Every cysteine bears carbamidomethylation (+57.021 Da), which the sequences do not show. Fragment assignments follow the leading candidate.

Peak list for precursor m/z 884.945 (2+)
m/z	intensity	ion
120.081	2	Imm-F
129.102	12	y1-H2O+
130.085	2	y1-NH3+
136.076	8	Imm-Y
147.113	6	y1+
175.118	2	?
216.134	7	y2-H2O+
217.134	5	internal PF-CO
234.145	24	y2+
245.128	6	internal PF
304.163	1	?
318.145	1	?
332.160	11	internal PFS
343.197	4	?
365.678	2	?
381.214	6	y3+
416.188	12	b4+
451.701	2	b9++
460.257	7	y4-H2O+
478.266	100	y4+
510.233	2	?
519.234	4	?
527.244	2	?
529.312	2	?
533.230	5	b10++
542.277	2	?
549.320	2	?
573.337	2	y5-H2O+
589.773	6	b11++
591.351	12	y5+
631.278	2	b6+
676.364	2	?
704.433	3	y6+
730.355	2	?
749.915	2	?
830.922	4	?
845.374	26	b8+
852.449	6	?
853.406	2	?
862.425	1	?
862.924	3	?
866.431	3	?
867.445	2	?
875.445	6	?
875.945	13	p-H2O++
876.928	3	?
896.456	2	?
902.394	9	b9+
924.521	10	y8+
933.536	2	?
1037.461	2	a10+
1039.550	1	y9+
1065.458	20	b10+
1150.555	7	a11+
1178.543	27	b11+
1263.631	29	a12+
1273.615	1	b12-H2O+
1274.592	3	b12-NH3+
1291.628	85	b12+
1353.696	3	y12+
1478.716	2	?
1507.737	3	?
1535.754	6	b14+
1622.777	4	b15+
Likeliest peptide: RGSDTNVDGYLLPFSK (very high)
Mods: none | Intensity explained: 88% | Bond coverage: 11 of 15 | Neutral mass: 1767.875 Da | Order taken from the database: R1-D4, T5-N6

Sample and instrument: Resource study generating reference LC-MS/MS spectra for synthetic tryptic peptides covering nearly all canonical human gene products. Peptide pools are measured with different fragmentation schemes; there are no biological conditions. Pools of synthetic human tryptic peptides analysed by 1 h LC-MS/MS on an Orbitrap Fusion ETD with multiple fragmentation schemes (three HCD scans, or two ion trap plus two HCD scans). Conditions of this sample: run type: standard. Method used for fragmentation: HCD. Origin: chemical peptide synthesis.